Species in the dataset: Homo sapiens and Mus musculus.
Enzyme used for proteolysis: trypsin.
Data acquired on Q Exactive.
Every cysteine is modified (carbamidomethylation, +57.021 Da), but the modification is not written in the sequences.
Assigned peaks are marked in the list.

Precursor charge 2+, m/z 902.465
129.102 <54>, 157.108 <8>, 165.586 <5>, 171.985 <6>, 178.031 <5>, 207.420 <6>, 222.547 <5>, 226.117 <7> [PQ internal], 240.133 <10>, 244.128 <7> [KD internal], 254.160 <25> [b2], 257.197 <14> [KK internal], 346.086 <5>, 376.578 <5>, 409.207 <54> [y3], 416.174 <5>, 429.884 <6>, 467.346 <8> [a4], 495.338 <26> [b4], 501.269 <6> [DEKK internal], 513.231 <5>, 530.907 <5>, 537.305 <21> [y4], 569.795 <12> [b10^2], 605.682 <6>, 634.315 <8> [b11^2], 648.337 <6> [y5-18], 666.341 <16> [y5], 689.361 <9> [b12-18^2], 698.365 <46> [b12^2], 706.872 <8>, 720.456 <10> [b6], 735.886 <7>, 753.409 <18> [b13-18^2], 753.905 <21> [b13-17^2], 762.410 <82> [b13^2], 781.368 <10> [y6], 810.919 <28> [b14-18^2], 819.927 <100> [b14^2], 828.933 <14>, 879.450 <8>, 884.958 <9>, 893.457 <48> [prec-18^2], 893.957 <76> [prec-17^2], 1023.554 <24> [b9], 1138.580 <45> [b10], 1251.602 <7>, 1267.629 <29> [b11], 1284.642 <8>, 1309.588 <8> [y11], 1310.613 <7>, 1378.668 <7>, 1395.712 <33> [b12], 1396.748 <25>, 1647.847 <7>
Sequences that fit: {"RPKLPQTSDDEKKDF": "99%"}
Modifications: none; Share of listed intensity explained: 77%; Species: Homo sapiens